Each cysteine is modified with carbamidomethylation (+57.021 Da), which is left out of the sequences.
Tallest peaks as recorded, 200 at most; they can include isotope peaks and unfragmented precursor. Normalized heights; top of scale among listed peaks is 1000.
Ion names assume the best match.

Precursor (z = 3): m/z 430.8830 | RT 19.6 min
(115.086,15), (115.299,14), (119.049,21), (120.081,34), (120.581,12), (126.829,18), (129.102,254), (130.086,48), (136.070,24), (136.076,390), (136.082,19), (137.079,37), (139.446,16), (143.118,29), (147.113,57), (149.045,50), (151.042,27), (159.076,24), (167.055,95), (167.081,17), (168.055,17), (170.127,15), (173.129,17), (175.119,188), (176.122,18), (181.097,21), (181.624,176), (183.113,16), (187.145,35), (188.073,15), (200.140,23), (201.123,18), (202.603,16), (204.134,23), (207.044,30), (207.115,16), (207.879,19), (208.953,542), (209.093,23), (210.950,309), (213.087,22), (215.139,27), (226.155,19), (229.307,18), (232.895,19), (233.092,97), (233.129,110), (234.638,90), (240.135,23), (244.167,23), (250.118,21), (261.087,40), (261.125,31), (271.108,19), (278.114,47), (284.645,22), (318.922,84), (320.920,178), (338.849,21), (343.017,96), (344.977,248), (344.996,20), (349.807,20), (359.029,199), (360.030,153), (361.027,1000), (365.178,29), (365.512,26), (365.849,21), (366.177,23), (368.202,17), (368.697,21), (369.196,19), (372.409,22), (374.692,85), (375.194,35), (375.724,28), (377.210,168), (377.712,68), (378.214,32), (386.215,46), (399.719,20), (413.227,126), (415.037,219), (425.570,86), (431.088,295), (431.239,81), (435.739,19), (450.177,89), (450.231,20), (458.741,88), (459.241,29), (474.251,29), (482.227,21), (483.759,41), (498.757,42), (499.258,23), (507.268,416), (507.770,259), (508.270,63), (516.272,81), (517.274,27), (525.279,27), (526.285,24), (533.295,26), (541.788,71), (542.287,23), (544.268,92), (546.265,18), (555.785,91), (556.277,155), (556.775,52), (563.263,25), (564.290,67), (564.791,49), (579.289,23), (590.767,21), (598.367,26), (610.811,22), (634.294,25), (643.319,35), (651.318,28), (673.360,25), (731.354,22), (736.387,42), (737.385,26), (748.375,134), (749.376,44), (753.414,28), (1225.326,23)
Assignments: y1 +R (175.119), y3 +PN (386.215), y6 +PNR (753.414), y6^2+ (377.210), y7^2+ +Y (458.741), y8^2+ +P (507.268), y9^2+ +N (564.290), b2 +YN (278.114), y3-H2O (368.202), y6-NH3 (736.387), y6-NH3^2+ (368.697), y7-NH3^2+ (450.231), y8-NH3^2+ (498.757), b2-NH3 (261.087), a2 (250.118), imm(Y) (136.076), imm(Y) iso1 (137.079), y1 iso1 (176.122), y6-NH3^2+ iso1 (369.196), y6^2+ iso1 (377.712), y6^2+ iso2 (378.214), y7^2+ iso1 (459.241), y8-NH3^2+ iso1 (499.258), y8^2+ iso1 (507.770), y8^2+ iso2 (508.270), y9^2+ iso1 (564.791), y6-NH3 iso1 (737.385)
Peptide call: YNPYPNRPNR
Confidence in the match: 0.99
Alternatives: none in contention
Molecular formula: C57H83N19O16
Calculated monoisotopic mass: 1289.6265 Da
Error: +0.5 ppm
Explained intensity: 24%
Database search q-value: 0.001
Order not shown by the fragments: P5-R7, P8-N9

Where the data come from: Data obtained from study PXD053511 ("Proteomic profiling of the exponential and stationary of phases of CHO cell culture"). Species sampled: Cricetulus griseus. Experimental condition: strain: CHO-K1GS (non-antibody producing); material: cell pellet; medium: CD FortiCHO with 4 mM L-glutamine; treatment: cycloheximide before harvest; dose: 100 µg/ml for 5 min; time: 96 h (exponential phase). Enzyme: trypsin. Mass spectrometer: Orbitrap Eclipse. Fragmentation method: HCD.